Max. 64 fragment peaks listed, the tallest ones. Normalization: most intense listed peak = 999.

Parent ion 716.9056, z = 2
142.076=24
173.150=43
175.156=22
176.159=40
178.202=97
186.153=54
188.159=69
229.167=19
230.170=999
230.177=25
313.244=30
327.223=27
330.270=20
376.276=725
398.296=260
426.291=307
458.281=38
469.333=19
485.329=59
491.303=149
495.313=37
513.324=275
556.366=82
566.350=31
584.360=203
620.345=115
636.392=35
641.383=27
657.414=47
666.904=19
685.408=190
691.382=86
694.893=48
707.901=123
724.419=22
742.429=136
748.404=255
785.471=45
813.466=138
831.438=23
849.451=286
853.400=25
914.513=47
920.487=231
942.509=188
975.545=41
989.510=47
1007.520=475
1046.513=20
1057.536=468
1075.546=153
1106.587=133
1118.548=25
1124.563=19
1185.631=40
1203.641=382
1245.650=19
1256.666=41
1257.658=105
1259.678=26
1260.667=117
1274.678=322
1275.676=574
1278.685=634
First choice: (tmt)-PVSATGAEDK(tmt) 99%
Chemical formula: C56[13C]8H107N13[15N]2O21
Theoretical neutral mass: 1431.7975 Da
Matched intensity: 66%
Backbone bonds with an ion: 9 of 9
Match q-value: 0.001
Protein: Bifunctional glutamate/proline--tRNA ligase (Eprs1, Q8CGC7)
Position in protein: 952-961
Taxon: Mus musculus
Precursor neutral mass: 1431.797 Da
Annotation:
142.076=24 (none)
173.150=43 (none)
175.156=22 (none)
176.159=40 (none)
178.202=97 (none)
186.153=54 (none)
188.159=69 (none)
229.167=19 (none)
230.170=999 (intact tag)
230.177=25 (none)
313.244=30 (none)
327.223=27 (b1)
330.270=20 (none)
376.276=725 (y1)
398.296=260 (a2)
426.291=307 (b2)
458.281=38 (none)
469.333=19 (none)
485.329=59 (a3)
491.303=149 (y2)
495.313=37 (b3-H2O)
513.324=275 (b3)
556.366=82 (a4)
566.350=31 (b4-H2O)
584.360=203 (b4)
620.345=115 (y3)
636.392=35 (none)
641.383=27 (none)
657.414=47 (a5)
666.904=19 (none)
685.408=190 (b5)
691.382=86 (y4)
694.893=48 (none)
707.901=123 (precursor-H2O 2+)
724.419=22 (b6-H2O)
742.429=136 (b6)
748.404=255 (y5)
785.471=45 (a7)
813.466=138 (b7)
831.438=23 (y6-H2O)
849.451=286 (y6)
853.400=25 (none)
914.513=47 (a8)
920.487=231 (y7)
942.509=188 (b8)
975.545=41 (none)
989.510=47 (y8-H2O)
1007.520=475 (y8)
1046.513=20 (none)
1057.536=468 (b9)
1075.546=153 (none)
1106.587=133 (y9)
1118.548=25 (none)
1124.563=19 (none)
1185.631=40 (none)
1203.641=382 (none)
1245.650=19 (none)
1256.666=41 (none)
1257.658=105 (none)
1259.678=26 (none)
1260.667=117 (none)
1274.678=322 (none)
1275.676=574 (none)
1278.685=634 (none)

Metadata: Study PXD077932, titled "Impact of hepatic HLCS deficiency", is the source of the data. The analysed material came from Mus musculus. Sample conditions: run type: fraction series; material: liver; genotype: Hlcs floxed; time: 24 h fasted; tmt mix: eGFP-injected control and iCre-injected Hlcs liver knockout; fraction: 15. Protease: trypsin. The mass spectrometer used was Orbitrap Fusion Lumos, with HCD as the fragmentation method.